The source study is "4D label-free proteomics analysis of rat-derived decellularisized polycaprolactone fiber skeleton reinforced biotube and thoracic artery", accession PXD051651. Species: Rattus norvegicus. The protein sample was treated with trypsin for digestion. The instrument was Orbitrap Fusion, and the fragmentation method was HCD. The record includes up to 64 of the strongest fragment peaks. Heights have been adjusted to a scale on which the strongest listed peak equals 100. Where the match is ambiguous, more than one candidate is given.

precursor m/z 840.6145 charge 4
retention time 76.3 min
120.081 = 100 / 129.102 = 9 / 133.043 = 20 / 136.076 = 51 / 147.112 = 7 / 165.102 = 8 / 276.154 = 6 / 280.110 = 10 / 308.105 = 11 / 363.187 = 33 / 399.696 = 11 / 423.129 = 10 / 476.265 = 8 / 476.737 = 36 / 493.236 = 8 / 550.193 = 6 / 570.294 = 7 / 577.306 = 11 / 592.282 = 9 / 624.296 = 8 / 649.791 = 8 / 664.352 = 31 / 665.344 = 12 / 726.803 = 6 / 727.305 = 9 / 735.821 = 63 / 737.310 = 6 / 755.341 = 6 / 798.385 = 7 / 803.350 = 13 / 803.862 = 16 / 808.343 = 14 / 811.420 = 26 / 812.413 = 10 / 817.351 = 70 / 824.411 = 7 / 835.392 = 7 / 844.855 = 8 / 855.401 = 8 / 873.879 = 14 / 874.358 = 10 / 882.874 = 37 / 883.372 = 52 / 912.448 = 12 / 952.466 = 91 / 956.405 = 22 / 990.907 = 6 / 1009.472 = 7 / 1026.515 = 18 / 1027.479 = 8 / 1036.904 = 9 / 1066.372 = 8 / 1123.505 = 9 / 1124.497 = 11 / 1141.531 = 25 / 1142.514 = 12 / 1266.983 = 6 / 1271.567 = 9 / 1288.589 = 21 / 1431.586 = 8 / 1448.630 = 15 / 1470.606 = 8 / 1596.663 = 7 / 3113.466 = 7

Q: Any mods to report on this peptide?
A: Yes. On the peptide: carbamidomethylation on C18.

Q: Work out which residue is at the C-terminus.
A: Lysine, written K.

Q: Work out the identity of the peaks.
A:
y1 147.112
y2 276.154
y3 363.187
y4 476.265
y6 664.352
y7 811.420
y9 1026.515
y10 1141.531
y11 1288.589
y12 1448.630
b8 824.411
b11^2+ 592.282
b12^2+ 649.791
b14 1470.606
b14^2+ 735.821
b15^2+ 817.351
b16^2+ 882.874
b17^2+ 956.405
y1-H2O 129.102
y9-NH3 1009.472
y10-H2O 1123.505
y10-NH3 1124.497
y11-NH3 1271.567
y12-NH3 1431.586
b14-H2O^2+ 726.803
b14-NH3^2+ 727.305
b15-H2O^2+ 808.343
b16-H2O^2+ 873.879
b16-NH3^2+ 874.358
FC(+57.02)-CO internal 280.110
FC(+57.02) internal 308.105
C(+57.02)FD internal 423.129
Imm-F 120.081
Imm-C(cam) 133.043
Imm-Y 136.076
b16^2+ 13C 883.372

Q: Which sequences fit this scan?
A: KSDGVHTVETEDGDYMFC(+57.02)FDNTFSTISEK [99%]

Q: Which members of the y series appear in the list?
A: y1, y2, y3, y4, y6, y7, y9, y10, y11 and y12.

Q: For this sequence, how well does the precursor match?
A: Expected m/z 840.6143; deviation +0.2 ppm.

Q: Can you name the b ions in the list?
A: b8, b11, b12, b14, b15, b16 and b17.

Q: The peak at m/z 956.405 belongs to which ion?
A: The ion at m/z 956.405 is b17^2+, corresponding to the first 17 residues (KSDGVHTVETEDGDYMF), charge 2+.